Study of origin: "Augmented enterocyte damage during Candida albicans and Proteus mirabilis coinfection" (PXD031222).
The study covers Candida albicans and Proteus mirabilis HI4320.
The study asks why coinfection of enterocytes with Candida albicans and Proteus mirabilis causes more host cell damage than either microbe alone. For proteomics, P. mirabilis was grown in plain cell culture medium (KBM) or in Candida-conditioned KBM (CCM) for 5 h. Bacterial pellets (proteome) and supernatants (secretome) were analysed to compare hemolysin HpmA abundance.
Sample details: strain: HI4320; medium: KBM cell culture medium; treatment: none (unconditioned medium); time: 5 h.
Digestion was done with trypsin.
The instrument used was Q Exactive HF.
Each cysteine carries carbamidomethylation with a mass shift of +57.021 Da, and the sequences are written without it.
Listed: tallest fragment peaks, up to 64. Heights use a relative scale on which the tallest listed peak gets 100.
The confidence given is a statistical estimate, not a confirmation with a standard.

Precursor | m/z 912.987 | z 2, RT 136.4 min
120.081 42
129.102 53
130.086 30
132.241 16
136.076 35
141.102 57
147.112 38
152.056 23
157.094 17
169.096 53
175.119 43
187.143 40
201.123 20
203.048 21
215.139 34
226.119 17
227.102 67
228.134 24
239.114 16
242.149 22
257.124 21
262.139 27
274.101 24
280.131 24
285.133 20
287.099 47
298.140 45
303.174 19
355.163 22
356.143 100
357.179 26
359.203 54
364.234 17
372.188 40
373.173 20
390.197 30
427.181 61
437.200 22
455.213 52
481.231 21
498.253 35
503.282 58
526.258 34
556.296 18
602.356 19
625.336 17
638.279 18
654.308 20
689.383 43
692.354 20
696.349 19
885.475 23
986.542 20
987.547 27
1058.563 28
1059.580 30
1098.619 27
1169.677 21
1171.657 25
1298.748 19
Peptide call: APEEVQLAANLSVLQDK, probability 99%
Modifications: none | Bonds covered: 11 of 16 | Protein match: Glycine--tRNA ligase beta subunit (glyS, B4EZ95) | Taxon: Proteus mirabilis | Neutral mass: 1823.959 Da | Order not shown by the fragments: A1-P2, V5-Q6, L7-A8, A9-L11
Ion assignments:
129.102  y1-H2O
130.086  y1-NH3
141.102  a2
147.112  y1
169.096  b2
257.124  internal AAN
262.139  y2
280.131  b3-H2O
298.140  b3
356.143  internal PEE
357.179  internal EVQ
372.188  y3-H2O
373.173  y3-NH3
390.197  y3
427.181  b4
455.213  internal PEEV
503.282  y4
602.356  y5
654.308  b6
689.383  y6
987.547  y9
1171.657  y11